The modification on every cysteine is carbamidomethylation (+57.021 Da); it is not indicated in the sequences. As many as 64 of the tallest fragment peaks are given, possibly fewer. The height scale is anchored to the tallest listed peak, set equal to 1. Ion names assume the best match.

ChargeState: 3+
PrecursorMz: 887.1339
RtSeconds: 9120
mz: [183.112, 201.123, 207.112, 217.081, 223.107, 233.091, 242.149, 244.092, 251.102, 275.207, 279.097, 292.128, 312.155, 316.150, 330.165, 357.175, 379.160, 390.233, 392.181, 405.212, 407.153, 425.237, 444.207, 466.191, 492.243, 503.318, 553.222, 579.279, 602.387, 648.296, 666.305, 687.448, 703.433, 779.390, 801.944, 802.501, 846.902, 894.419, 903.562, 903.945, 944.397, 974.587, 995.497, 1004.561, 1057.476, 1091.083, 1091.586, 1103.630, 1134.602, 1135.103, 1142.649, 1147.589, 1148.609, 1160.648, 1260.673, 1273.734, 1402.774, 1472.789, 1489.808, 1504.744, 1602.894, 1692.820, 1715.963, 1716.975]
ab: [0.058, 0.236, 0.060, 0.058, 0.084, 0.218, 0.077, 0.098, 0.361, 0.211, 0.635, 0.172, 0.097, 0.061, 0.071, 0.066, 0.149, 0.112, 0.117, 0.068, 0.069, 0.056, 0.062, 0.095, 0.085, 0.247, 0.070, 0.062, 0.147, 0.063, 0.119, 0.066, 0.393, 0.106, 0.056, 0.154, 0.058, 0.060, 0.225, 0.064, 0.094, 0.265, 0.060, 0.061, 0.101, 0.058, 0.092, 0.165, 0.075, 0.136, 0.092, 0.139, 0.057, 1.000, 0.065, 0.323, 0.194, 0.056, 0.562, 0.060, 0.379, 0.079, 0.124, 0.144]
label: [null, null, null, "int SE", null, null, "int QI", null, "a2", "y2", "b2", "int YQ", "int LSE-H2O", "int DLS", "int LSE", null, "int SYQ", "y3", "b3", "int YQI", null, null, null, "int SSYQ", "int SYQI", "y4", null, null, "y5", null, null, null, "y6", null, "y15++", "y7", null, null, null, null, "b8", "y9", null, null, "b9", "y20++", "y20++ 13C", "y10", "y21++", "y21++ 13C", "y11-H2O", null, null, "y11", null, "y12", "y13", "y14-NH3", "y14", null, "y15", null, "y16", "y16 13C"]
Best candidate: YDLSSSYQILSEIGEATVTVLDKK
Match confidence: 90%
Runners-up: none found
Modified residues: none
Formula: C118H191N27O42
Monoisotopic mass: 2658.3640 Da
Precursor error: +6.0 ppm
Matched intensity: 75%
Bonds covered: 17 of 23
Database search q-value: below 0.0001
Residues whose order the peaks leave open: Y1-D2, S5-Q8, A16-T17
Probable co-eluting peptide: SLQDIIAILGMDELSEEDKLTVAR (3+), giving b2 201.123, b4 444.207, y6 687.448, y10 1147.589, y11 1260.673, y13 1504.744

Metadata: The analysed material came from Mytilus edulis. The protease here was trypsin. These spectra were measured on Q Exactive.